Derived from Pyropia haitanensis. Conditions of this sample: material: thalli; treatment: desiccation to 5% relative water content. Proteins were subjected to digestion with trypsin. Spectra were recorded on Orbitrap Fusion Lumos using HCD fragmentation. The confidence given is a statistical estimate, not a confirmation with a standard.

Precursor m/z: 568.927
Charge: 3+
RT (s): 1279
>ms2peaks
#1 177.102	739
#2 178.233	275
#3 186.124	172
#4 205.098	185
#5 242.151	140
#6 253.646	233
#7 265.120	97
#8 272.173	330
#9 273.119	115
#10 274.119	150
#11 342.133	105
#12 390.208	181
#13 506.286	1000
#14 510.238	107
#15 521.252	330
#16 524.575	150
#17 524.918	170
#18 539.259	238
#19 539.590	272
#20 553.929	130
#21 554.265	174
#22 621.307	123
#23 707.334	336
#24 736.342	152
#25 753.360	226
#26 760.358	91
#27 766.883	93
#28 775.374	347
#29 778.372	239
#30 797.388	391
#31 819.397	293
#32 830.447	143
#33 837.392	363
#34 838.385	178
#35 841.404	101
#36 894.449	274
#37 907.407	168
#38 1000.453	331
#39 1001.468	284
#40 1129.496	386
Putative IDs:
1) GFSANVEYTDDPHPR [0.99]
Modified residues: none; Chemical formula: C74H105N21O26; Matched intensity: 46%; Backbone bonds with an ion: 9 of 14; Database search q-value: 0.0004; Measured neutral mass: 1703.759 Da; Stretches of unproven order: G1-F2, A4-V6, P12-H13, P14-R15
Labelled peaks:
177.102,a2
205.098,b2
253.646,y4²⁺
265.120,int(YT)
272.173,y2
273.119,int(SAN)
274.119,b3-H2O
506.286,y4
621.307,y5
707.334,y12²⁺
736.342,y6
837.392,y7
1000.453,y8
1129.496,y9